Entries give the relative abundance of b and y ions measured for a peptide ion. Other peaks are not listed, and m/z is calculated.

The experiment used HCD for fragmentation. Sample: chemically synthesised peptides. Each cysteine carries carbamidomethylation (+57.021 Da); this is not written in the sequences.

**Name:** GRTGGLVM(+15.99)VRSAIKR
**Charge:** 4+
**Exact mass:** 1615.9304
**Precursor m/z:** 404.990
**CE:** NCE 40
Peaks
158.092=6(b3^2+) 175.119=58(y1) 214.130=8(b2) 215.114=1(b5^2+) 303.214=10(y2) 315.178=3(b3) 365.738=5(y6^2+) 372.199=7(b4) 401.221=41(b12^3+) 415.272=30(y7^2+)
416.298=5(y3) 429.220=100(b5) 487.335=5(y4) 488.790=26(y8^2+) 522.293=2(b10^2+) 538.324=13(y9^2+) 542.305=48(b6) 574.367=18(y5) 641.373=3(b7)

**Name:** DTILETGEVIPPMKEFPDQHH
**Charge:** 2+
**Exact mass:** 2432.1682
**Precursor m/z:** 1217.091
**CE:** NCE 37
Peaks
156.077=93(y1) 217.082=39(b2) 293.136=19(y2) 330.166=100(b3) 421.194=23(y3) 443.250=42(b4) 572.293=28(b5) 633.274=100(y5) 681.817=14(y11^2+) 730.362=67(b7)
780.342=37(y6) 859.404=19(b8) 909.385=12(y7) 1037.480=12(y8) 1168.520=9(y9) 1265.573=21(y10) 1362.626=63(y11)

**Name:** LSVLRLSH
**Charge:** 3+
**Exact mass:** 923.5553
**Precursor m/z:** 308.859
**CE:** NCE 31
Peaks
156.077=100(y1) 201.123=4(b2) 243.109=18(y2) 256.651=2(y4^2+) 300.192=2(b3) 313.193=15(y5^2+) 356.193=8(y3) 362.727=24(y6^2+) 406.243=29(y7^2+) 512.294=18(y4)
569.377=16(b5) 625.378=83(y5) 724.446=5(y6)

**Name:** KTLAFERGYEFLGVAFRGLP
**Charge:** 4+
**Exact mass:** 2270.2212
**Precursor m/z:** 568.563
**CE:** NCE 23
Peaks
116.071=36(y1) 229.155=1(y2) 330.695=9(y6^2+) 380.229=5(y7^2+) 408.740=3(y8^2+) 442.277=3(y4) 485.926=3(b12^3+) 504.933=4(b13^3+) 537.956=3(b14^3+) 589.346=23(y5)
598.309=16(b10^2+) 660.383=44(y6) 662.691=5(b17^3+) 671.843=56(b11^2+) 681.699=15(b18^3+) 713.380=2(y13^2+) 719.393=100(b19^3+) 728.385=21(b12^2+) 756.896=79(b13^2+) 759.451=5(y7)
806.430=22(b14^2+) 816.473=24(y8) 841.949=3(b15^2+)

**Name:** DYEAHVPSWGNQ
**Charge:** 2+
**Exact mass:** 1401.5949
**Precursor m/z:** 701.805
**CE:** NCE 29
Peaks
147.076=68(y1) 261.119=19(y2) 279.098=12(b2) 318.141=11(y3) 358.156=4(b6^2+) 408.140=7(b3) 479.177=3(b4) 504.220=9(y4) 543.238=5(b9^2+) 571.749=4(b10^2+)
591.252=2(y5) 616.236=45(b5) 688.305=23(y6) 715.305=100(b6) 787.373=2(y7) 812.357=4(b7) 899.389=14(b8) 995.469=3(y9) 1085.469=10(b9) 1124.512=6(y10)
1142.490=14(b10) 1256.533=10(b11)